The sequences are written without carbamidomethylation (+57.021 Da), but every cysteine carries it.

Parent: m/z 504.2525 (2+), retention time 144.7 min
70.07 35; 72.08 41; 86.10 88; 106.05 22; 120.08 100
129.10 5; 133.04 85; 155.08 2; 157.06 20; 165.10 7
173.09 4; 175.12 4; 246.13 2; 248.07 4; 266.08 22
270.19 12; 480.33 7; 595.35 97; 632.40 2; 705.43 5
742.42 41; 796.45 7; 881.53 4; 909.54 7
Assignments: 106.05 -> y1; 266.08 -> y2; 270.19 -> b2; 480.33 -> b4; 595.35 -> b5; 742.42 -> b6; 248.07 -> y2-H2O; 70.07 -> Imm-P; 86.10 -> Imm-L/I; 120.08 -> Imm-F; 133.04 -> Imm-C(cam)
Top hit: RLPLDFCS [99%]
Calculated monoisotopic mass: 1006.4906 Da; Explained intensity: 82%; Cleavages seen: 5 of 7; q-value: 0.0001; Protein match: hydroxymethylpyrimidine kinase (thiD, Q88DP2); Residues: 258-265; Species: Pseudomonas putida; Observed mass: 1006.490 Da; Order not shown by the fragments: R1-L2, P3-L4

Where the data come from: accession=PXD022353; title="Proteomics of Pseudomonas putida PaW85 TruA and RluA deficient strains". Derived from Pseudomonas putida KT2440. Recorded for this sample: strain: PaW85 (KT2440 isogenic); material: whole cells; genotype: wild type; medium: M9 glucose + casamino acids; time: mid-log phase. The peptides come from proteins digested with trypsin. Instrument: LTQ Orbitrap XL.